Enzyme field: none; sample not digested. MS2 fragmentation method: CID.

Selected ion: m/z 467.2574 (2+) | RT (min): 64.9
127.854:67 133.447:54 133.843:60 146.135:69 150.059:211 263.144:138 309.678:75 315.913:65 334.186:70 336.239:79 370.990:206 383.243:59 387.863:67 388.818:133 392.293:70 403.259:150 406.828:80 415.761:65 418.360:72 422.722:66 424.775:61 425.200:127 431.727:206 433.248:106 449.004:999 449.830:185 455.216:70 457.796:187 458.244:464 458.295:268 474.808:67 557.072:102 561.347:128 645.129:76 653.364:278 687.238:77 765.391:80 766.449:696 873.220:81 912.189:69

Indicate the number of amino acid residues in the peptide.
9 residues long.

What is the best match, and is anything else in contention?
ETAAKVALM - 95%; else VDASKAVLM - 5%
The evidence is split between these peptides.

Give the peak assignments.
150.059 (y1); 263.144 (y2); 334.186 (y3); 433.248 (y4); 561.347 (y5); 653.364 (b7-18); 766.449 (b8-18)

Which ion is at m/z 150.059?
Ion y1 is the peak at m/z 150.059: the last residue (M), charge 1+.

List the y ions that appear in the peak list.
y1, y2, y3, y4 and y5.

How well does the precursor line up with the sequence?
The deviation from the calculated m/z of 467.2573 is +0.2 ppm.

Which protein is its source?
AN1-type zinc finger protein 1 (ZFAND1, Q8TCF1), residues 138 to 146.